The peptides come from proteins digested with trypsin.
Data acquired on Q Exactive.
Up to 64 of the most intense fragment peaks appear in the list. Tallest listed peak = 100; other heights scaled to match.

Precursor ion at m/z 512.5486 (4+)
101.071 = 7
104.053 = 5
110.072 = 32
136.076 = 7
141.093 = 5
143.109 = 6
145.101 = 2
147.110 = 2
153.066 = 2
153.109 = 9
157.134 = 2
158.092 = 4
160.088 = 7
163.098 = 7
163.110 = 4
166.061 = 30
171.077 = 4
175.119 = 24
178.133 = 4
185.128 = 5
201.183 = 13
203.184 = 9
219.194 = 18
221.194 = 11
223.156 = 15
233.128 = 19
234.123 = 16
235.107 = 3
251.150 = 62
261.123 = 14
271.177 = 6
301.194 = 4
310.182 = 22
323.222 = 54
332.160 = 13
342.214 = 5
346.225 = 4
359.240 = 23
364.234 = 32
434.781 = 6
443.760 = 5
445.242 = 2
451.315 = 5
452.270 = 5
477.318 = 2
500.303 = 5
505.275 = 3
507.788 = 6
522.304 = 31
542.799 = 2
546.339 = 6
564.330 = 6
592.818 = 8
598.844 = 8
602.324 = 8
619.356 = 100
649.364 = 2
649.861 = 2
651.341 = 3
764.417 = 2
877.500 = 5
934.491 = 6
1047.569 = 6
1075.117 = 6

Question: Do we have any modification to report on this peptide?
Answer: Reportable modification: yes; an iTRAQ 8-plex tag on the N-terminus.

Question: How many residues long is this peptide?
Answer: 15 residues in total.

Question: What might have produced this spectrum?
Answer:
1. (+304.21)-IHLISMQSTIPYALR (firm)

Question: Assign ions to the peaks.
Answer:
| m/z | ion |
|---|---|
| 101.071 | imm(Q) |
| 104.053 | imm(M) |
| 110.072 | imm(H) |
| 136.076 | imm(Y) |
| 158.092 | y1-NH3 |
| 175.119 | y1 |
| 271.177 | y2-NH3 |
| 310.182 | y5++ |
| 332.160 | PYA internal |
| 342.214 | y3-NH3 |
| 359.240 | y3 |
| 364.234 | HLI internal |
| 434.781 | b5++ |
| 445.242 | IPYA internal |
| 500.303 | b6++ |
| 505.275 | y4-NH3 |
| 522.304 | y4 |
| 564.330 | b7++ |
| 598.844 | b8-H2O++ |
| 602.324 | y5-NH3 |
| 619.356 | y5 |
| 649.364 | b9-H2O++ |
| 649.861 | b9-NH3++ |